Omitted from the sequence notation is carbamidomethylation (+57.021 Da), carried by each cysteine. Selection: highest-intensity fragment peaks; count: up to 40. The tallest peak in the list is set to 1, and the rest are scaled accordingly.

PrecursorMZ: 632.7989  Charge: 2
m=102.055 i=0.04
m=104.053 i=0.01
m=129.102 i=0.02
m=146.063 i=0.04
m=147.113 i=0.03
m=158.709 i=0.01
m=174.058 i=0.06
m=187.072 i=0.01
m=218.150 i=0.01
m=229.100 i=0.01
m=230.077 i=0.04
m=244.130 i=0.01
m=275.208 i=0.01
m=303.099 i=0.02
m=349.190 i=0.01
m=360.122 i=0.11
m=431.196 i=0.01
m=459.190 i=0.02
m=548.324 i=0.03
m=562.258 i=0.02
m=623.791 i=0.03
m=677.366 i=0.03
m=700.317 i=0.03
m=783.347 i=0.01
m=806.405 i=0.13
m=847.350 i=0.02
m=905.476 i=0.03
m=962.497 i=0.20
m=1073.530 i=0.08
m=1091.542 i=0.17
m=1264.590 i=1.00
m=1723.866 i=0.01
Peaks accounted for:
806.405,y6
962.497,y7
1091.542,y8
174.058,b1
303.099,b2
1073.530,y8-H2O
146.063,a1
623.791,precursor-H2O++
1264.590,precursor
102.055,imm. E
104.053,imm. M
Matches: {"[Acetyl]-MERMNWLSR": 0.80, "another sequence or form": 0.20}

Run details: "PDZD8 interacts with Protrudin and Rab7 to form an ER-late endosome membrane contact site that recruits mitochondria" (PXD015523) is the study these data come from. Organism: Homo sapiens. Conditions of this sample: strain: HCT116; material: cells; treatment: DSP crosslinking; extract: immunoprecipitation, on-bead tryptic digest. The protein sample was treated with trypsin for digestion. Spectra were acquired on Q Exactive Plus. These are deconvoluted peaks, so an ion of higher charge, the precursor included, can appear at its 1+ m/z.